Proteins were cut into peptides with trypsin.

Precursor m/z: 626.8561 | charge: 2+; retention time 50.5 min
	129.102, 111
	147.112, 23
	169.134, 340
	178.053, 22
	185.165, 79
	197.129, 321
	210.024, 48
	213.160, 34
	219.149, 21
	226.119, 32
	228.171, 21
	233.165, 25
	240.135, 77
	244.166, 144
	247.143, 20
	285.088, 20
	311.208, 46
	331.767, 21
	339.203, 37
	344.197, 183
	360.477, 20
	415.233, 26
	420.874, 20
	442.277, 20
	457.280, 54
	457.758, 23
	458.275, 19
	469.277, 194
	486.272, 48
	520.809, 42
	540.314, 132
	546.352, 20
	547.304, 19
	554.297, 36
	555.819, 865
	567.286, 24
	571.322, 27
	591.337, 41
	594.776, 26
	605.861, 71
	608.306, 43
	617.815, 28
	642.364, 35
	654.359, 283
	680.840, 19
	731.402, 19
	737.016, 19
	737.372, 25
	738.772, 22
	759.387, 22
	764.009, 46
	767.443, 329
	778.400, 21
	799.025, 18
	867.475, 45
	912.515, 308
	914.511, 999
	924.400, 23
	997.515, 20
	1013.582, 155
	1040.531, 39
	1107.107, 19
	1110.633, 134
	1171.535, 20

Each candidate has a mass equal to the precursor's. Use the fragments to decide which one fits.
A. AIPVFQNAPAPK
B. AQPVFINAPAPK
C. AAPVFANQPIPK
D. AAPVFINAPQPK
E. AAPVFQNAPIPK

D, namely AAPVFINAPQPK.

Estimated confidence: 99%
Matched peaks: y1-H2O+ (129.102), y1+ (147.112), int(PV-CO) (169.134), int(PV) (197.129), int(VF-CO) (219.149), int(PQ) (226.119), b3+ (240.135), y2+ (244.166), int(VF) (247.143), a4+ (311.208), b4+ (339.203), int(PVF) (344.197), int(APVF) (415.233), int(PVFI) (457.280), y8++ (457.758), a5+ (458.275), y4+ (469.277), b5+ (486.272), y5+ (540.314), y10-NH3++ (547.304), y10++ (555.819), int(PVFIN) (571.322), y11++ (591.337), int(PVFINA) (642.364), y6+ (654.359), y7+ (767.443), y8+ (914.511), y9+ (1013.582), y10+ (1110.633)